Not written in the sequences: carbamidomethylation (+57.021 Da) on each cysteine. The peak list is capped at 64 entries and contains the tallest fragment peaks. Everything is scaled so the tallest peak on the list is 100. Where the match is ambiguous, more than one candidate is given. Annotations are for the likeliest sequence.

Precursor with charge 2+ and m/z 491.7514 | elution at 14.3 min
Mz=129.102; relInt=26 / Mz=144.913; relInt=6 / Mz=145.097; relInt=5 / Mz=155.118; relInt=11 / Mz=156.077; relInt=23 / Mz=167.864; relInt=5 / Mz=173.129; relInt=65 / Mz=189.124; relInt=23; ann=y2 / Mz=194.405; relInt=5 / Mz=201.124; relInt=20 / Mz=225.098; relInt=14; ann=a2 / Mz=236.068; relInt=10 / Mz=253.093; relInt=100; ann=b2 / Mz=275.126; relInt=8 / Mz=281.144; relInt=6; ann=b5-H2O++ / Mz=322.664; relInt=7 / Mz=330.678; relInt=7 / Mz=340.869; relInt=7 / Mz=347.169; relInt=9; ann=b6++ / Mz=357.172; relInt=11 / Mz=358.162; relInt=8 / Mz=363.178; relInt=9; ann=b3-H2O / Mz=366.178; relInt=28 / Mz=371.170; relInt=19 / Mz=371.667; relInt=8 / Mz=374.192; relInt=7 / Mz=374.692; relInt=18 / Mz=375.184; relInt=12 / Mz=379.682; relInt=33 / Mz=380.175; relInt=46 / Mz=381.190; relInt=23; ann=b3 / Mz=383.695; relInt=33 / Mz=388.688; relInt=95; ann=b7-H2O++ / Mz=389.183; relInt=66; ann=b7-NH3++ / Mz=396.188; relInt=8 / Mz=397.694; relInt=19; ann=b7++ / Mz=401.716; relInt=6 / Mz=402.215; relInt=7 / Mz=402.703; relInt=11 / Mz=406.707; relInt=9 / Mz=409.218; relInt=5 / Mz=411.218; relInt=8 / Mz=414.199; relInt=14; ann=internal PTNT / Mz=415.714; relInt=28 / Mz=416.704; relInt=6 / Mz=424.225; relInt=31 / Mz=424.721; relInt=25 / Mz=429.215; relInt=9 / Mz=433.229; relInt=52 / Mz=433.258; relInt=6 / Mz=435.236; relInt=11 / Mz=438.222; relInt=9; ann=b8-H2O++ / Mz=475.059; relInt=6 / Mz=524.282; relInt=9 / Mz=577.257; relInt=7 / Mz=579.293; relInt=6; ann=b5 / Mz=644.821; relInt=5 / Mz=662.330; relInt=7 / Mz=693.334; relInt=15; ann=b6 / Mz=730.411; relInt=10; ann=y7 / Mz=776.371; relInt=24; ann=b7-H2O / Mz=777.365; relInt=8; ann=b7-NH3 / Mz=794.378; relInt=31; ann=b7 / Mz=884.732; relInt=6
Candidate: DHKPTNTVA
Conf.: firm
Could also be: none close
Formula: C41H67N13O15
Matched intensity: 41%
Cleavages seen: 5 of 8
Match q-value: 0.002
Cleavage: one end was not made by the enzyme

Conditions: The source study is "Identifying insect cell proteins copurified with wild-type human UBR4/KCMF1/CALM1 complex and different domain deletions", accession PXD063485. The biological material was derived from Trichoplusia ni. Sample conditions: strain: High Five cells; material: purified recombinant human UBR4/KCMF1/CALM1 complex with copurified insect proteins; extract: HisTrap affinity and size-exclusion purification. Protease for the digest: Asp-N. Instrument = Orbitrap Exploris 480; fragmentation = HCD.